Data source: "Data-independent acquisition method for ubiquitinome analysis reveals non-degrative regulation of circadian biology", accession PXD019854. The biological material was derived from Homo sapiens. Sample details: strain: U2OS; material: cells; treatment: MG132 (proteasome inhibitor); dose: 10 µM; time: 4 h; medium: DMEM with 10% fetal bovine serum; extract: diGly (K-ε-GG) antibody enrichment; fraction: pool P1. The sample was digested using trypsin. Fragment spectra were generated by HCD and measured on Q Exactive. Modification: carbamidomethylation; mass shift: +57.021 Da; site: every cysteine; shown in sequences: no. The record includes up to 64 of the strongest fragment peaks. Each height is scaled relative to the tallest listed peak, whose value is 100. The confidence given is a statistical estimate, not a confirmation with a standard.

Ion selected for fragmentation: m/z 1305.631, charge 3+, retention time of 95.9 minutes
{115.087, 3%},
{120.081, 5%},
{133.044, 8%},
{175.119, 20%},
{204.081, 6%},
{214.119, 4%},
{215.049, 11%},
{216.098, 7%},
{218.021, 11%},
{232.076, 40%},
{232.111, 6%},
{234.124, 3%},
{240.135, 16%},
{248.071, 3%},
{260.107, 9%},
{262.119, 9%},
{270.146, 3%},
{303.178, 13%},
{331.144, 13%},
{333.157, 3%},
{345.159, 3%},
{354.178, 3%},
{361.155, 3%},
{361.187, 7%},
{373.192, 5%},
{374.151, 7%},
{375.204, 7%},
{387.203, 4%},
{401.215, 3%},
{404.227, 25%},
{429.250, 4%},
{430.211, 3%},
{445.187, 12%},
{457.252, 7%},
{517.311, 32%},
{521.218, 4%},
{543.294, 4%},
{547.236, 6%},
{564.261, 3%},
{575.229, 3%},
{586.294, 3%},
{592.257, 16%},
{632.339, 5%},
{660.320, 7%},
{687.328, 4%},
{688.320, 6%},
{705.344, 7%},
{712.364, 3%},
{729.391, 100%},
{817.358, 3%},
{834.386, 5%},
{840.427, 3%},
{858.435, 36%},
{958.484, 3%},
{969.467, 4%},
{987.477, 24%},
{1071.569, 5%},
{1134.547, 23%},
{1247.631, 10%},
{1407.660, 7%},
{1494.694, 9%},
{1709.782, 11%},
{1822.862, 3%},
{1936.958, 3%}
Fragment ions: y1 (175.119), y2 (303.178), y3 (404.227), y4 (517.311), y5 (632.339), y6 (729.391), y7 (858.435), y8 (987.477), y9 (1134.547), y10 (1247.631), y11 (1407.660), y12 (1494.694), y14 (1709.782), y15 (1822.862), b2 (232.076), b3 (331.144), b4 (445.187), b5 (592.257), b6 (705.344), b7 (834.386), y3-NH3 (387.203), y6-NH3 (712.364), y7-H2O (840.427), y8-H2O (969.467), b5-NH3 (575.229), b6-H2O (687.328), b6-NH3 (688.320), b7-NH3 (817.358), a2 (204.081), a5 (564.261), int(VN) (214.119), int(SQ) (216.098), int(CV-CO) (232.111), int(NF-CO) (234.124), int(SC) (248.071), int(CV) (260.107), int(NF) (262.119), int(SCL) (361.155), int(VNF) (361.187), int(CVL) (373.192), int(CVN) (374.151), int(NFL) (375.204), int(SAK[+114.0429]) (401.215), int(CVNF) (521.218), immonium F (120.081), immonium C(cam) (133.044)
Top candidate: ACVNFLETSLSAK[+114.0429]NACVLLSQSCLFEEPDLTQR
Confidence in the match: 99%
Modifications: a diglycine remnant of ubiquitin on K13 | Formula: C166H268N46O57S3 | Explained intensity: 85% | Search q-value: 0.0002 | Protein match: BTB/POZ domain-containing protein 3 (BTBD3, Q9Y2F9) | Location: 211-243 | Organism: Homo sapiens | Observed mass: 3913.871 Da